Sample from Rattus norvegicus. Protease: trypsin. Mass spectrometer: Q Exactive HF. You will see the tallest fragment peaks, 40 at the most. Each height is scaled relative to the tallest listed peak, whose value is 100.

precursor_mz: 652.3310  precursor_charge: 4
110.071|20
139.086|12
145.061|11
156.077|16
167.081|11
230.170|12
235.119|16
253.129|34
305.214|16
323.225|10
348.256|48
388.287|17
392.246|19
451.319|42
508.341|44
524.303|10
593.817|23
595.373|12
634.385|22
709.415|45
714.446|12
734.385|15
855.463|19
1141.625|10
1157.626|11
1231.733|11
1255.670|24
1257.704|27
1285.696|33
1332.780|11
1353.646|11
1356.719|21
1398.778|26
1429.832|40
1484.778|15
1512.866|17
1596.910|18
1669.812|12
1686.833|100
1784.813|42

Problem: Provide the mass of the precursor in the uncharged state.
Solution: The calculation (m/z − 1.00728) × 4 returns 2605.295 Da.

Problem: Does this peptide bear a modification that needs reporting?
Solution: Yes, a TMTpro tag on the N-terminus, phosphorylation on S4 and a TMTpro tag on K19.

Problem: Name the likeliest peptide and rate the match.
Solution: [+304.2071]-SPAS[+79.9663]IDRQNTQSDIGGSGK[+304.2071], probability 0.95

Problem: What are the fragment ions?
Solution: internal-GS at 145.06, cleaved tag at 305.21, b1+ at 392.25, y1+ at 451.32, y2+ at 508.34, y3+ at 595.37, y4-H2O+ at 634.39, y5+ at 709.42, b8-H3PO4+ at 1141.63, b9-H3PO4+ at 1255.67, b9+ at 1353.65, b10-H3PO4+ at 1356.72, b11-H3PO4+ at 1484.78, b13-H3PO4+ at 1686.83, b13+ at 1784.81

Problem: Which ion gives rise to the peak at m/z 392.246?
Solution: m/z 392.246 is assigned as b1+, that is, the first residue (S), charge 1+.

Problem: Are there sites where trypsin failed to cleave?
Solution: 1; cleavage was missed after R7.

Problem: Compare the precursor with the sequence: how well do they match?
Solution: The calculated m/z is 652.3321, so the error is -1.7 ppm.